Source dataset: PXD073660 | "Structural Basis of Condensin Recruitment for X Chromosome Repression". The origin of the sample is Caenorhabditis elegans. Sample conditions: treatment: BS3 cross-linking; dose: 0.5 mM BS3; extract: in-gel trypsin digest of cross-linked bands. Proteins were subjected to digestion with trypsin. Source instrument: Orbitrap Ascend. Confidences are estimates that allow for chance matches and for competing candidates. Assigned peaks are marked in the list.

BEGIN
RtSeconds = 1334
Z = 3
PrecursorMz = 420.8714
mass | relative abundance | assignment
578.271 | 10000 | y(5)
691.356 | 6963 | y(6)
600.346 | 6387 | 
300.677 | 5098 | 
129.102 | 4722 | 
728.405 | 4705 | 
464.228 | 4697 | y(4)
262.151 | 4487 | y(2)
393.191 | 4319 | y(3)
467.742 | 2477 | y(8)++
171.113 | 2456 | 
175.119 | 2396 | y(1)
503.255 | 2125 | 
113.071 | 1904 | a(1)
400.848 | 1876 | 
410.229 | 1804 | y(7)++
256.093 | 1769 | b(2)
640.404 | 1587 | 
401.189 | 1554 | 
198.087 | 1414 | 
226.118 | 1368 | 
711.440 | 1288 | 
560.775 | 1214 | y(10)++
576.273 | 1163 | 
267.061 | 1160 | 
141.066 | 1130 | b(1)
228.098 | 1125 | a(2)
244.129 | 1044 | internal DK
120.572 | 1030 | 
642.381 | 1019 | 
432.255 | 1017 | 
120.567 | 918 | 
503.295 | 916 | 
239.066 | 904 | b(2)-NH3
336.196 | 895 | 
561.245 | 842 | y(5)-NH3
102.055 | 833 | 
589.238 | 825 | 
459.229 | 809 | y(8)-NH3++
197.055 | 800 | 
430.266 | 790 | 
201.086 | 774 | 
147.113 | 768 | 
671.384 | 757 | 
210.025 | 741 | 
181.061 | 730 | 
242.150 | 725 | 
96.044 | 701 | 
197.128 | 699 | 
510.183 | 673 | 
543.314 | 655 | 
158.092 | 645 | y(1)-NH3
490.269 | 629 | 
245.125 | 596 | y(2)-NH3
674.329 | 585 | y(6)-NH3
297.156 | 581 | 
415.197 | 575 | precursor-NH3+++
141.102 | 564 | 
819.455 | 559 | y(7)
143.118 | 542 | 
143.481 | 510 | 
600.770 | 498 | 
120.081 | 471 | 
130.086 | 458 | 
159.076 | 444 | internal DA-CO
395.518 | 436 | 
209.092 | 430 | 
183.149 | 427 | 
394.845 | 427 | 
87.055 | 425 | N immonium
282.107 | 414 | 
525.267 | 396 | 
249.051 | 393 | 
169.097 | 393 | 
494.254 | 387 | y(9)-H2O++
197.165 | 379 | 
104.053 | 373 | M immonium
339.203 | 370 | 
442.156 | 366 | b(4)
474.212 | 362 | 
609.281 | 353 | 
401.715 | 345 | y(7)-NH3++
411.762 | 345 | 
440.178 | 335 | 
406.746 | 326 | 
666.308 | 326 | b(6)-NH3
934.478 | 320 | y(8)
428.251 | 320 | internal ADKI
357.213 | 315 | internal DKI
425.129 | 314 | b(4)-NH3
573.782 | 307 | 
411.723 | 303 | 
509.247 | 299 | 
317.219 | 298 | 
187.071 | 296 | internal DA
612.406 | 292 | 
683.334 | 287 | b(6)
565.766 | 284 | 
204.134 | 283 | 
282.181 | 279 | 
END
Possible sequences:
#1 (+26)-NDADKINAMSR (leaning)
Observed mass: 1259.592 Da